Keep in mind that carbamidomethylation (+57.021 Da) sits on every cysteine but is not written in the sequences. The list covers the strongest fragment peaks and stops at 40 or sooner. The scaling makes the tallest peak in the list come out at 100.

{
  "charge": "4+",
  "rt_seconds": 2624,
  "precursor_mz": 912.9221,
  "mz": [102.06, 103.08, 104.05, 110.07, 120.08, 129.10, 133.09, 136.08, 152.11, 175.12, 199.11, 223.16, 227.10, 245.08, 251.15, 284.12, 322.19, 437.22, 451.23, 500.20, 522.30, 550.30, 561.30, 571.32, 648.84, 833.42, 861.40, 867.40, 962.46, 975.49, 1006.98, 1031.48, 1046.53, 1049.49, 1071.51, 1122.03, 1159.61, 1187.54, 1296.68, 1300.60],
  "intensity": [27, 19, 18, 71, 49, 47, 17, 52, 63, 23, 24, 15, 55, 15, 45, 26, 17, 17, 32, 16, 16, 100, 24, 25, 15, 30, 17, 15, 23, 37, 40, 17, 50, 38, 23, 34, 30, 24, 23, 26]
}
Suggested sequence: IHAEVPADESPEMTEGYEGFYHLASMK[Crotonyl]GTVER 99%
Modifications: crotonylation on K27
Calculated monoisotopic mass: 3647.6548 Da
Error: +1.2 ppm
Share of listed intensity explained: 85%
Bonds covered: 17 of 31
Source protein: Peptidase T (pepT, P65804)
Residues: 241-272
Protein's organism: Escherichia coli
Neutral mass: 3647.659 Da
Order not fixed by the main ion series: I1-H2, P6-D8, P11-E12, G16-Y21, S25-K27, G28-E31
Marked peaks:
- 550.30: b(5)
- 110.07: Imm-H
- 227.10: int(PE)
- 136.08: Imm-Y
- 1046.53: y(9)
- 120.08: Imm-F
- 251.15: b(2)
- 1006.98: y(17)++
- 1049.49: b(10)
- 975.49: y(8)
- 1122.03: y(19)++
- 451.23: b(4)
- 833.42: b(8)
- 1159.61: y(10)
- 102.06: Imm-E
- 284.12: int(PAD)
- 1300.60: y(22)++
- 1187.54: y(20)++
- 199.11: int(PE-CO)
- 561.30: y(5)
- 1071.51: y(18)++
- 175.12: y(1)
- 1296.68: y(11)
- 962.46: b(9)
- 104.05: Imm-M
- 437.22: int(HAEV)
- 1031.48: b(10)-H2O
- 322.19: b(3)
- 500.20: int(PADES)
- 522.30: a(5)
- 867.40: y(22)+++
- 245.08: int(DE)
- 223.16: a(2)
- 648.84: y(11)++

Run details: Derived from Escherichia coli. Recorded for this sample: material: whole-cell protein; genotype: wild type; extract: crotonyl-lysine peptide enrichment. Digestion of the proteins employed trypsin. Precursors were fragmented using HCD; instrument: Q Exactive.